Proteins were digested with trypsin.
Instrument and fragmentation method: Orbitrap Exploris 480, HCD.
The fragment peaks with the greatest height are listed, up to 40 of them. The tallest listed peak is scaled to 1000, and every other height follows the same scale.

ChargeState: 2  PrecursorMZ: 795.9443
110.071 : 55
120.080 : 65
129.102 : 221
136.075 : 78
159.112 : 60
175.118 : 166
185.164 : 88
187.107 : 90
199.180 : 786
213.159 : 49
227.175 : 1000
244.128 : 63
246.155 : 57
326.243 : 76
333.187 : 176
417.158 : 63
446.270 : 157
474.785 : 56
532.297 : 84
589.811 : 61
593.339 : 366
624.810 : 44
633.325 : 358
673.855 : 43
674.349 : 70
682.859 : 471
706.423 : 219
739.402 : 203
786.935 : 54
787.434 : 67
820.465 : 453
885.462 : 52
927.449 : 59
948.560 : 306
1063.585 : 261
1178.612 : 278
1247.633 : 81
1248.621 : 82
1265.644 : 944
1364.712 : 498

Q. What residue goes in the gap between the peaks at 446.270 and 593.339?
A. Delta = 147.069; match: phenylalanine (F) (residue mass 147.068).

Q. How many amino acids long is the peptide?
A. Residues: 14.

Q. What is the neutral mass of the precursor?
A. The m/z less the proton mass (1.00728), all multiplied by 2, is 1589.874 Da.

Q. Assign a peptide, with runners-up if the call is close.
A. LLVSDDKNIFLSAR
Conf.: 99%
Competing matches: n/a

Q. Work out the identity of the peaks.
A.
m/z 120.080: F immonium
m/z 159.112: internal-VS-CO
m/z 175.118: y1
m/z 185.164: internal-LV-CO
m/z 187.107: internal-VS
m/z 199.180: a2
m/z 213.159: internal-LV
m/z 227.175: b2
m/z 244.128: internal-DK
m/z 246.155: y2
m/z 326.243: b3
m/z 333.187: y3
m/z 417.158: internal-VSDD
m/z 446.270: y4
m/z 474.785: y8^2
m/z 532.297: y9^2
m/z 589.811: y10^2
m/z 593.339: y5
m/z 624.810: y11-NH3^2
m/z 633.325: y11^2
m/z 673.855: y12-H2O^2
m/z 674.349: y12-NH3^2
m/z 682.859: y12^2
m/z 706.423: y6
m/z 739.402: y13^2
m/z 786.935: prec-H2O^2
m/z 787.434: prec-NH3^2
m/z 820.465: y7
m/z 885.462: b8
m/z 948.560: y8
m/z 1063.585: y9
m/z 1178.612: y10
m/z 1247.633: y11-H2O
m/z 1248.621: y11-NH3
m/z 1265.644: y11
m/z 1364.712: y12

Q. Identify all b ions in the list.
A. b2, b3 and b8.

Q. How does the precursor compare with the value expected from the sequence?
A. The m/z calculates to 795.9461, so the error is -2.3 ppm.